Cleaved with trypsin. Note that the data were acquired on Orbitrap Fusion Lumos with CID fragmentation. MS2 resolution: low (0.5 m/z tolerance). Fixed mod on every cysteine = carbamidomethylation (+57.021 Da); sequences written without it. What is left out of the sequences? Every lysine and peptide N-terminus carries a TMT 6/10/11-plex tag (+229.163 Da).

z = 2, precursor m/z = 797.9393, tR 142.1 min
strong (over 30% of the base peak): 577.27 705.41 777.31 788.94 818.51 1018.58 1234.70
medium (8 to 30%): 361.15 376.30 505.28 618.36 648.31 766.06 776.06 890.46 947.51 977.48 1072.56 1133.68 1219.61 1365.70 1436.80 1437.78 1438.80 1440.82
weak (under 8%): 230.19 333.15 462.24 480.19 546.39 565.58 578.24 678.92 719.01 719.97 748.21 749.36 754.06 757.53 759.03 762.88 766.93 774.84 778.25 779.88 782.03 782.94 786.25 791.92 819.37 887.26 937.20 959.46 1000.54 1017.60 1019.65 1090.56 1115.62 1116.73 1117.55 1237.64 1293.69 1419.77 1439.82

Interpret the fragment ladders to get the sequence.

The 2+ precursor at m/z 797.9393 corresponds to a neutral mass of 1593.864 Da.

y series, C-terminal end first, starting from the mass of water plus a proton (19.018):
y1 376.30: +357.28 = K(+229.16)
y2 505.28: +128.98 = E
y3 618.36: +113.08 = L/I
y4 705.41: +87.05 = S
y5 818.51: +113.10 = L/I
y6 947.51: +129.00 = E
y7 1018.58: +71.07 = A
y8 1133.68: +115.10 = D
y9 1234.70: +101.02 = T
The last y ion falls 360.17 short of MH+, which corresponds to M with the terminal +229.16

b ions in order from the N-terminus, measured from a proton (1.007):
b1 361.15: +360.14 = M with the terminal +229.16
b2 462.24: +101.09 = T
b3 577.27: +115.03 = D
b4 648.31: +71.04 = A
b5 777.31: +129.00 = E
b6 890.46: +113.15 = L/I
b7 977.48: +87.02 = S
b8 1090.56: +113.08 = L/I
b9 1219.61: +129.05 = E
Mass difference, last b ion to MH+ minus H2O: 357.25 = K(+229.16)

The spectrum is assigned to MTDAELSIEK, calculated mass 1593.869 Da. Telling L from I takes more than these masses.

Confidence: near certain
Annotated peaks: a1 at 333.15, b1 at 361.15, y1 at 376.30, b2 at 462.24, y2 at 505.28, b3 at 577.27, b3 M+1 at 578.24, y3 at 618.36, b4 at 648.31, y4 at 705.41, a5 at 749.36, b5 at 777.31, b5 M+1 at 778.25, p-H2O++ at 788.94, y5 at 818.51, y5 M+1 at 819.37, b6 at 890.46, y6 at 947.51, b7-H2O at 959.46, b7 at 977.48, y7-H2O at 1000.54, y7 at 1018.58, y7 M+1 at 1019.65, b8-H2O at 1072.56, b8 at 1090.56, y8-H2O at 1115.62, y8 at 1133.68, b9 at 1219.61, y9 at 1234.70